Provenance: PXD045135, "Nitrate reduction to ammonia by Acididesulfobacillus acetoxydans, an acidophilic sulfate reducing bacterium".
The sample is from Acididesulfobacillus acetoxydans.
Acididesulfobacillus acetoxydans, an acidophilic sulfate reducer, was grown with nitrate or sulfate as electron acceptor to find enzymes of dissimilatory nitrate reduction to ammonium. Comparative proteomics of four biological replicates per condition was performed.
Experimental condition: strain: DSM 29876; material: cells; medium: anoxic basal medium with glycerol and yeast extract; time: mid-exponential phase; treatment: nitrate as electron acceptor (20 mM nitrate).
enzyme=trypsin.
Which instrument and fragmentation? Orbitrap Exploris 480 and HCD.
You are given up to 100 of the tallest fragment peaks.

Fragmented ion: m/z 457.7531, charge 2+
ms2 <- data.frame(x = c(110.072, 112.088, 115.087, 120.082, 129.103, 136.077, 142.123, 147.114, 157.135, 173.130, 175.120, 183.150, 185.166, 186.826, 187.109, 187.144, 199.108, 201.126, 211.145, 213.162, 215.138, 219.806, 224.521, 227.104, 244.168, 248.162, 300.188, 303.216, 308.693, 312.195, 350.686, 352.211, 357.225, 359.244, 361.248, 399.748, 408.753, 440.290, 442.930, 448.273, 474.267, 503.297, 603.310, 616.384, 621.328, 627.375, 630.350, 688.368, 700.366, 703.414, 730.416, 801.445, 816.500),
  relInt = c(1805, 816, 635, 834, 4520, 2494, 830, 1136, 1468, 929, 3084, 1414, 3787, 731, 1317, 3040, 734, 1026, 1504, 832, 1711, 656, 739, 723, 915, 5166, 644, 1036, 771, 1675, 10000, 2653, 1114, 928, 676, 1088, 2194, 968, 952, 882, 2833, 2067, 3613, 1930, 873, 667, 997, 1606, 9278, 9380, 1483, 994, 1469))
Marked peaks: y1 +R at 175.120; y3 +IA at 359.244; y4 +D at 474.267; y5 +E at 603.310; y6 +P at 700.366; y6²⁺ at 350.686; b2 +LT at 215.138; b3 +P at 312.195; a2 at 187.144; imm R-NH3 at 112.088
Peptide call: LTPEDIAR (confidence 99%)
PTMs: none
Formula: C39H67N11O14
Calculated mass: 913.4869 Da
Explained intensity: 35%
Backbone bonds with an ion: 5 of 7
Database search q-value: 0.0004
Source protein: 2Fe-2S ferredoxin-type iron-sulfur binding domain protein (DEACI_1302, A0A8S0WPD4)
Position in protein: 64-71
Organism: Acididesulfobacillus acetoxydans
Observed mass: 913.492 Da